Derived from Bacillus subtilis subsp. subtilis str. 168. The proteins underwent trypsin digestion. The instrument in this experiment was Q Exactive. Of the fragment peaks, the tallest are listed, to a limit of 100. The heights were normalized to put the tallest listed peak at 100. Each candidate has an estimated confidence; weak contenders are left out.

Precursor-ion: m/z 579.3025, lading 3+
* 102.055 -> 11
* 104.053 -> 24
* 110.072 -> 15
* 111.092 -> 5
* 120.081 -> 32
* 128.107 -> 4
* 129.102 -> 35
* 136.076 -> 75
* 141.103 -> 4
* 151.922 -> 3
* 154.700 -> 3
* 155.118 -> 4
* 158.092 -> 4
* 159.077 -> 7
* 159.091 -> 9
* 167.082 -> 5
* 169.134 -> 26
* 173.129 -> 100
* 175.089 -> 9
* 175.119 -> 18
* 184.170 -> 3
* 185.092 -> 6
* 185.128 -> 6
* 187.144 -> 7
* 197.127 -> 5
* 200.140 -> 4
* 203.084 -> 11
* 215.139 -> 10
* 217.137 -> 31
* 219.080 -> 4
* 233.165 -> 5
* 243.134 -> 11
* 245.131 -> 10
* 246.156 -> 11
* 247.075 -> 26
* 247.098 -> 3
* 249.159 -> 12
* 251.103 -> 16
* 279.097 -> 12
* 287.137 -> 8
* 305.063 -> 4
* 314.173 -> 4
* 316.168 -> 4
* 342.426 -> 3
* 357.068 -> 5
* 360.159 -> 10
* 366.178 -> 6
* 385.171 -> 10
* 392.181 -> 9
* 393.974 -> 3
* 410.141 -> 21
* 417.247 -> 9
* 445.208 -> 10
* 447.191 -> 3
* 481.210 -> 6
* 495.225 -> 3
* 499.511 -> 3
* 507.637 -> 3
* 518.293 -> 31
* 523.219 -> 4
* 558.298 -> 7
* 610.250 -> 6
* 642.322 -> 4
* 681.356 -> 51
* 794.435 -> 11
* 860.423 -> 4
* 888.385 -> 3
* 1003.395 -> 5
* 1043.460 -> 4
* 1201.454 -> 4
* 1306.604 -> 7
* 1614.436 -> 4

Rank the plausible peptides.
- MALELPSAEIYTIER (prob. 0.99)

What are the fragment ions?
102.055  Imm-E
104.053  Imm-M
136.076  Imm-Y
158.092  y1-17
175.089  a2
175.119  y1
203.084  b2
287.137  y2-17
314.173  int ALE
316.168  b3
385.171  int PSAE
417.247  y3
445.208  b4
518.293  y4
558.298  b5
681.356  y5
794.435  y6

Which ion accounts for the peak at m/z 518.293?
The ion y4 gives the peak at m/z 518.293; it corresponds to the last 4 residues (TIER), charge 1+.

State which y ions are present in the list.
y1, y3, y4, y5 and y6.